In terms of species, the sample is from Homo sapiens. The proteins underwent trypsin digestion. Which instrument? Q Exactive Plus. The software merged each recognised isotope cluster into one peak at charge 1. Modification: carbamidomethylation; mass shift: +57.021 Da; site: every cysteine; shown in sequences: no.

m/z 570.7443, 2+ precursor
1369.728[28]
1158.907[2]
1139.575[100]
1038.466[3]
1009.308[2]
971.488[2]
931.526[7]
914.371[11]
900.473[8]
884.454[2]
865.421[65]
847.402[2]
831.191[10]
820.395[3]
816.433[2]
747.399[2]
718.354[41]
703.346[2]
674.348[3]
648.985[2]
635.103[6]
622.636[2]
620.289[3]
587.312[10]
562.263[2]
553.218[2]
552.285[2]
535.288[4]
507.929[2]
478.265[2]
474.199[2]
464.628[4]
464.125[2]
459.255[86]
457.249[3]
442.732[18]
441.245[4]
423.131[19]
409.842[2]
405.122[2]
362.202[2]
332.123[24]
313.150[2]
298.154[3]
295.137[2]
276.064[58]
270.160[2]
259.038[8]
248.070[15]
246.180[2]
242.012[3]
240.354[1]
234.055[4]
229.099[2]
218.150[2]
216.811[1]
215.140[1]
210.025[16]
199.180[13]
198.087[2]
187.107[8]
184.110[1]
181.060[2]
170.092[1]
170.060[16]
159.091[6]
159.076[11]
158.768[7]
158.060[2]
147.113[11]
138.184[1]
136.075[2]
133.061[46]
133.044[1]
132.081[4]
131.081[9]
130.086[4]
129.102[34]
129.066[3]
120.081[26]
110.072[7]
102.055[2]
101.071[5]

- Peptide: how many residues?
  The peptide is 10 residues long.

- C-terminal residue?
  The residue is lysine (K).

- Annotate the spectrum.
  y1 +K (147.113), y4 +GGT (362.202), y5 +P (459.255), y6 +Q (587.312), y7 +M (718.354), y8 +F (865.421), b2 +DC (276.064), b3 +F (423.131), y1-H2O (129.102), y1-NH3 (130.086), y5-H2O (441.245), y8-H2O (847.402), b3-H2O (405.122), a2 (248.070), internal GT-CO (131.081), internal GT (159.076), internal PGGT (313.150), imm(Q) (101.071), imm(F) (120.081), imm(C(cam)) (133.044)

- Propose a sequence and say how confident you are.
  DCFMQPGGTK
ID confidence: very high